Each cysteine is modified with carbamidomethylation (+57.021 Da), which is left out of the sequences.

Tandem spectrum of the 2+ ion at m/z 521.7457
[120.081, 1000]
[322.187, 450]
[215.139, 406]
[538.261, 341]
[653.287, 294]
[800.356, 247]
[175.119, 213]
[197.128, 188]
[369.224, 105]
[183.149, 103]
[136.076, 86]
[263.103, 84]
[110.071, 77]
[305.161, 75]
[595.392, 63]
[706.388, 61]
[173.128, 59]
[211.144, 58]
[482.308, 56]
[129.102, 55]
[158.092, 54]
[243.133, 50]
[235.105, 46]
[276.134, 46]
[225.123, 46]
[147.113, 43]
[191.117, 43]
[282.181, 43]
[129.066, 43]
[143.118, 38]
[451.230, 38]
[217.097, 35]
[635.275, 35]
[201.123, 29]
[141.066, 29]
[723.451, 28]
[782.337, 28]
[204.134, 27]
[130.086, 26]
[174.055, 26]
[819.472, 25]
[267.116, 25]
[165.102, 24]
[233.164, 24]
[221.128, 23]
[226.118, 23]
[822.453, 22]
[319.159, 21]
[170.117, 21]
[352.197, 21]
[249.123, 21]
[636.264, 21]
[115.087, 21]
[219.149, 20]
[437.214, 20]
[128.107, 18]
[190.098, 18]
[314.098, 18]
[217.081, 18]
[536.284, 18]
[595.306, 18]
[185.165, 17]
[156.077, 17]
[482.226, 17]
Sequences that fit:
#1 ELFDSEFR (firm, 99%)
Modifications: none
Calculated monoisotopic mass: 1041.4767 Da
Cleavages seen: 6 of 7
Fragment matches:
[120.081, 1000] "immonium F"
[322.187, 450] "y2"
[215.139, 406] "a2"
[538.261, 341] "y4"
[653.287, 294] "y5"
[800.356, 247] "y6"
[175.119, 213] "y1"
[197.128, 188] "?"
[369.224, 105] "?"
[183.149, 103] "?"
[136.076, 86] "?"
[263.103, 84] "FD internal"
[110.071, 77] "?"
[305.161, 75] "y2-NH3"
[595.392, 63] "?"
[706.388, 61] "?"
[173.128, 59] "?"
[211.144, 58] "?"
[482.308, 56] "?"
[129.102, 55] "?"
[158.092, 54] "y1-NH3"
[243.133, 50] "b2"
[235.105, 46] "FD-CO internal"
[276.134, 46] "?"
[225.123, 46] "b2-H2O"
[147.113, 43] "?"
[191.117, 43] "?"
[282.181, 43] "?"
[129.066, 43] "?"
[143.118, 38] "?"
[451.230, 38] "y3"
[217.097, 35] "?"
[635.275, 35] "y5-H2O"
[201.123, 29] "?"
[141.066, 29] "?"
[723.451, 28] "?"
[782.337, 28] "?"
[204.134, 27] "?"
[130.086, 26] "?"
[174.055, 26] "?"
[819.472, 25] "?"
[267.116, 25] "?"
[165.102, 24] "?"
[233.164, 24] "?"
[221.128, 23] "?"
[226.118, 23] "?"
[822.453, 22] "?"
[319.159, 21] "?"
[170.117, 21] "?"
[352.197, 21] "?"
[249.123, 21] "?"
[636.264, 21] "y5-NH3"
[115.087, 21] "?"
[219.149, 20] "?"
[437.214, 20] "?"
[128.107, 18] "?"
[190.098, 18] "?"
[314.098, 18] "?"
[217.081, 18] "SE internal"
[536.284, 18] "?"
[595.306, 18] "?"
[185.165, 17] "?"
[156.077, 17] "?"
[482.226, 17] "?"

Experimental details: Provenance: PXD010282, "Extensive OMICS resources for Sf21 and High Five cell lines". The study covers Spodoptera frugiperda and Trichoplusia ni. Sample details: strain: Sf21; material: cells; extract: tryptic peptides, high pH reversed-phase prefractionated; method: MaxQuant Andromeda peak list, HCD FTMS. Proteolytic enzyme: trypsin. Processing: isotope clusters collapsed and converted to charge 1; other peaks left as measured.